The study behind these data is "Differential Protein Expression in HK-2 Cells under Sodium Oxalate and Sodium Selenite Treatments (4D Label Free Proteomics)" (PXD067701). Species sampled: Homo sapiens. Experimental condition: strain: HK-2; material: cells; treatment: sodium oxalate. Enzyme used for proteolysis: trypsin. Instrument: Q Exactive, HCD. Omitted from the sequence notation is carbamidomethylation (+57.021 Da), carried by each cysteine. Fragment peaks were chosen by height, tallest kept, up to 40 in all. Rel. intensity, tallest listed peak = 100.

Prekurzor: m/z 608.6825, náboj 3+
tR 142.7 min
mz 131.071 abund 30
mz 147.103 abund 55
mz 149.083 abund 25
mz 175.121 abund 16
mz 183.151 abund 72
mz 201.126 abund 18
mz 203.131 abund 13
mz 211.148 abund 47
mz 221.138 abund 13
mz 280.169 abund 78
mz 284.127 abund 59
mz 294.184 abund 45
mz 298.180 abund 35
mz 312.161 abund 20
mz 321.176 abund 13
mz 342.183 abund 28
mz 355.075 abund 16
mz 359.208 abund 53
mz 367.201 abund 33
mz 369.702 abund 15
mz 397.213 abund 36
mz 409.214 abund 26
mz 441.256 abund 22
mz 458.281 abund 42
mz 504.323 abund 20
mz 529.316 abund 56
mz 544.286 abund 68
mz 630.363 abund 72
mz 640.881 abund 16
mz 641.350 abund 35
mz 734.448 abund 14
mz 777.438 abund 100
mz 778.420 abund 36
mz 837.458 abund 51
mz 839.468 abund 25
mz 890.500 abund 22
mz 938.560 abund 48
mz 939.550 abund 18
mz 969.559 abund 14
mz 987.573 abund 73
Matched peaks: [(175.121, "y1+ +R"), (359.208, "y3+ +PS"), (458.281, "y4+ +V"), (529.316, "y5+ +A"), (630.363, "y6+ +T"), (777.438, "y7+ +F"), (987.573, "y9+ +PL"), (640.881, "y12++ +PPV"), (284.127, "b3+ +DPA"), (397.213, "b4+ +L"), (544.286, "b5+ +F"), (837.458, "b8+ +PPV"), (342.183, "y3-NH3+"), (441.256, "y4-NH3+"), (969.559, "y9-H2O+"), (183.151, "internal-PL-CO"), (211.148, "internal-PL"), (294.184, "internal-PPV"), (504.323, "internal-PPVPL")]
Proposed peptides:
1) DPALFPPVPLFTAVPSR, probability 0.99
Matched intensity: 60% | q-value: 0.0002 | Protein: Mannosyl-oligosaccharide glucosidase (MOGS, Q13724) | Position in protein: 425-441 | Species: Homo sapiens | Peptide ends: one end was not made by the enzyme